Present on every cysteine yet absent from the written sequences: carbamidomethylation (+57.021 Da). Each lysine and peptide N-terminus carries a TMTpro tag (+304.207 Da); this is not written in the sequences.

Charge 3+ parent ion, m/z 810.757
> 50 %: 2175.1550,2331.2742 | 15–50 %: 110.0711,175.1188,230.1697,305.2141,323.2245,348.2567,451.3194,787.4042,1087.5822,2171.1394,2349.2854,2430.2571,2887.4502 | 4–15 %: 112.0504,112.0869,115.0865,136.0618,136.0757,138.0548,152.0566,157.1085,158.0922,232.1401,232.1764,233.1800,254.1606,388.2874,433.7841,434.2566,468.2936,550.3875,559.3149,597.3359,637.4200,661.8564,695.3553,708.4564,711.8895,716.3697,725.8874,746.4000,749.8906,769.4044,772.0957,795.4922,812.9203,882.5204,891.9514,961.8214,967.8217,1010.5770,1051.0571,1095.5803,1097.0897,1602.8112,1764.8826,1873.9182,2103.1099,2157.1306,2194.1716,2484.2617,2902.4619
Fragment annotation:
  305.2141 cleaved tag
  433.7841 b2++
  434.2566 b1
  451.3194 y1
  468.2936 b3-H3PO4++
  550.3875 y2
  597.3359 b5-H3PO4++
  637.4200 y3
  661.8564 b6-H3PO4++
  708.4564 y4
  725.8874 b7-H3PO4++
  769.4044 b8-H3PO4++
  795.4922 y5
  812.9203 b9-H3PO4++
  882.5204 y6
  891.9514 b11-H3PO4++
  1010.5770 y7
  2430.2571 parent
Likeliest peptide: EKS[+79.9663]EEEQSSASVK
Posterior probability: 0.99
Next best: none in contention
Explained intensity: 22%; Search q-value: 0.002; Protein match: Heterogeneous nuclear ribonucleoprotein C (Hnrnpc, G3V9R8); Taxon: Rattus norvegicus; Observed mass: 2429.249 Da; Order taken from the database: S3-E6

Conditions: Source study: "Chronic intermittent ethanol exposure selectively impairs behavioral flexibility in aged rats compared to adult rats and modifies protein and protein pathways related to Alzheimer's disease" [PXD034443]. The analysed material came from Rattus norvegicus. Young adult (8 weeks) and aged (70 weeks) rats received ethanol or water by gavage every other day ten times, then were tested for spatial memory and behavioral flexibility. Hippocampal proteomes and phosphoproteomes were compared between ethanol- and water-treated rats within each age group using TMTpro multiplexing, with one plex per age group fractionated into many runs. Sample conditions: material: hippocampus; time: aged (70 weeks old at start); extract: phosphopeptide enrichment; tmt mix: ethanol gavage and water gavage rats; fraction: 4. The digesting enzyme was trypsin. The instrument in this experiment was Q Exactive HF.